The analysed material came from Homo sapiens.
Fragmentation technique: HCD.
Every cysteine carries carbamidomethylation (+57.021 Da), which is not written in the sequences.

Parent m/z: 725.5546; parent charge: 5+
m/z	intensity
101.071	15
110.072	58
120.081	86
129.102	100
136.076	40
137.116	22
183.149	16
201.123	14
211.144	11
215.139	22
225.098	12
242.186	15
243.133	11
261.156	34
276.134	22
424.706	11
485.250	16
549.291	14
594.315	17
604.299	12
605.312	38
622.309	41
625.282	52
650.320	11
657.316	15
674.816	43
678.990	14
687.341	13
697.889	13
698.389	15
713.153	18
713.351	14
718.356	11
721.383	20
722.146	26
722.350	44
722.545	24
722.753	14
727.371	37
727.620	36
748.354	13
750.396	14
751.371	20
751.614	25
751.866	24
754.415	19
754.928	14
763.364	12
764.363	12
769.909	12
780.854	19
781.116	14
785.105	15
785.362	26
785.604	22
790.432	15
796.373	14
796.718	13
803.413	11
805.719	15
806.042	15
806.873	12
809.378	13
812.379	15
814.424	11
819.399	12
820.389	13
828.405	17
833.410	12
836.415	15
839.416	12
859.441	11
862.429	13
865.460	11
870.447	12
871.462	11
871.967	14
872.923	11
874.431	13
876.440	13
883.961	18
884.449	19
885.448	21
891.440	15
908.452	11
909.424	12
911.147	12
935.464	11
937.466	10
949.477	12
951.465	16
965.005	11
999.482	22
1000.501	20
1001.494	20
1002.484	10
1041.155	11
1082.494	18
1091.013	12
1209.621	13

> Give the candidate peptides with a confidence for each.
HSLFHPEDTGQVFQVSHSFPHPLYDM[Oxidation]SLLKN
P(correct): 0.99

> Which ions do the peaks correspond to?
y2 at 261.156, y6 at 721.383, y7 at 836.415, y8 at 999.482, y10 at 1209.621, y10^2 at 605.312, y14^2 at 839.416, y16^2 at 951.465, y26^3 at 1001.494, b2 at 225.098, b4 at 485.250, b4^2 at 243.133, b5 at 622.309, b7^2 at 424.706, b11^2 at 625.282, b12^2 at 674.816, b13^2 at 748.354, b14^2 at 812.379, b19^2 at 1091.013, b21^3 at 805.719, y7-NH3 at 819.399, b5-H2O at 604.299, b19-NH3^2 at 1082.494, a5 at 594.315, prec-NH3^5 at 722.146, imm(Q) at 101.071, imm(H) at 110.072, imm(F) at 120.081, imm(Y) at 136.076, prec-NH3^5 isotope at 722.350, prec-NH3^5 2nd isotope at 722.545

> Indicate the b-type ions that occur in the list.
b2, b4, b5, b7, b11, b12, b13, b14, b19 and b21.

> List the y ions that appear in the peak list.
y2, y6, y7, y8, y10, y14, y16 and y26.